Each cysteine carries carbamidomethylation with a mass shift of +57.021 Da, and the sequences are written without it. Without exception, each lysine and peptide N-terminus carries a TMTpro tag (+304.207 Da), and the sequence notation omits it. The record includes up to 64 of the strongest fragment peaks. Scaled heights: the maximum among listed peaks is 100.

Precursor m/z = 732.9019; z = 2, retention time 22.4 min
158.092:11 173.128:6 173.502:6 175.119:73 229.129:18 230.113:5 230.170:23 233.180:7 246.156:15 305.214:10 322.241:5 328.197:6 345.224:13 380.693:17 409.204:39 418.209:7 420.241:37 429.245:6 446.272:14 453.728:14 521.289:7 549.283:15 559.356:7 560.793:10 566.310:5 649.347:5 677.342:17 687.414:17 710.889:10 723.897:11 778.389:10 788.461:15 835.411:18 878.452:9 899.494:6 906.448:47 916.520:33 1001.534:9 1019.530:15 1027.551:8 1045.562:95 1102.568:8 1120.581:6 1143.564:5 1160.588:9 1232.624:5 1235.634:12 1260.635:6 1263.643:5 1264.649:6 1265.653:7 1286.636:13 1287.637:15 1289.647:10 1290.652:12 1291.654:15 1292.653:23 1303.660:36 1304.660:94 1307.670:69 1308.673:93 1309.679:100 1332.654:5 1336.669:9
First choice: DEQTGAITVAR
Assignment confidence: very strong
Other possibilities: n/a
PTMs: only the fixed ones
Molecular formula: C55[13C]7H106N16[15N]2O22
Calculated mass: 1463.7905 Da
Error: -0.8 ppm
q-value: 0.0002
Protein match: MAGUK p55 subfamily member 7 (Mpp7, Q5U2Y3)
Species: Rattus norvegicus
Residues whose order the peaks leave open: none
Assigned peaks: 158.092 y1-NH3; 175.119 y1; 229.129 y2-NH3; 230.113 internal QT; 246.156 y2; 305.214 cleaved tag; 328.197 y3-NH3; 345.224 y3; 420.241 b1; 429.245 y4-NH3; 446.272 y4; 521.289 a2; 549.283 b2; 559.356 y5; 649.347 a3; 677.342 b3; 687.414 y7; 723.897 precursor-H2O++; 778.389 b4; 788.461 y8; 835.411 b5; 878.452 a6; 899.494 y9-NH3; 906.448 b6; 916.520 y9; 1019.530 b7; 1027.551 y10-H2O; 1045.562 y10; 1102.568 b8-H2O; 1120.581 b8

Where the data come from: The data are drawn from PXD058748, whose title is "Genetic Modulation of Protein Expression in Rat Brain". The sample was prepared from Rattus norvegicus. Recorded for this sample: material: whole brain. Proteins were proteolysed with trypsin. Spectra were recorded on Orbitrap Fusion using HCD fragmentation.